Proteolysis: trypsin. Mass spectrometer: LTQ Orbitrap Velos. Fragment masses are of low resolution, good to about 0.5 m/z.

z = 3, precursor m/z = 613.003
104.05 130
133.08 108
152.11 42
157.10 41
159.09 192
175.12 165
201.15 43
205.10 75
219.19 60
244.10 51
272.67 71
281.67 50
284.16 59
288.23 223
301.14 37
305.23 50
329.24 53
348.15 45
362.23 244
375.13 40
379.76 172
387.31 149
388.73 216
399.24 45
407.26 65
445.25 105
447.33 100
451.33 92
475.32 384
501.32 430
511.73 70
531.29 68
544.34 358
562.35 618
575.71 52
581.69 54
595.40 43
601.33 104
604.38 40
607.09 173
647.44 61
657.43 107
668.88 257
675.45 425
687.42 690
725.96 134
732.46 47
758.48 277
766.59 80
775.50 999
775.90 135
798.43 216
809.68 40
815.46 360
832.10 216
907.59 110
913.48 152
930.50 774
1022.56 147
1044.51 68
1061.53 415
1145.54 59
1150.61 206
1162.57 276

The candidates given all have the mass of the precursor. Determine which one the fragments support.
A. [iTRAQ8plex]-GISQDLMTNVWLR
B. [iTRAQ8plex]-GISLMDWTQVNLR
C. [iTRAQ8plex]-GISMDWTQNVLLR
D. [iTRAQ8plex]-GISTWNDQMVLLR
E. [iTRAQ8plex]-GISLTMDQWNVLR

Which one? E, [iTRAQ8plex]-GISLTMDQWNVLR. Matched b and y ions per candidate: 7 for A, 10 for B, 6 for C, 7 for D and 18 for E.

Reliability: 99%
Annotated peaks: 175.12 [y1], 288.23 [y2], 387.31 [y3], 501.32 [y4], 687.42 [y5], 815.46 [y6], 930.50 [y7], 1061.53 [y8], 531.29 [y8^2], 1162.57 [y9], 581.69 [y9^2], 362.23 [b1], 475.32 [b2], 562.35 [b3], 675.45 [b4], 388.73 [b5^2], 907.59 [b6], 1022.56 [b7], 511.73 [b7^2], 1150.61 [b8], 668.88 [b9^2], 725.96 [b10^2], 775.50 [b11^2], 832.10 [b12^2], 157.10 [y1-18], 798.43 [y6-17], 399.24 [y6-18^2], 913.48 [y7-17], 1044.51 [y8-17], 1145.54 [y9-17], 544.34 [b3-18], 657.43 [b4-18], 758.48 [b5-18], 445.25 [b6-18^2], 766.59 [b11-18^2], 447.33 [a2], 647.44 [a4], 607.09 [precursor-18^3], 104.05 [imm(M)], 159.09 [imm(W)]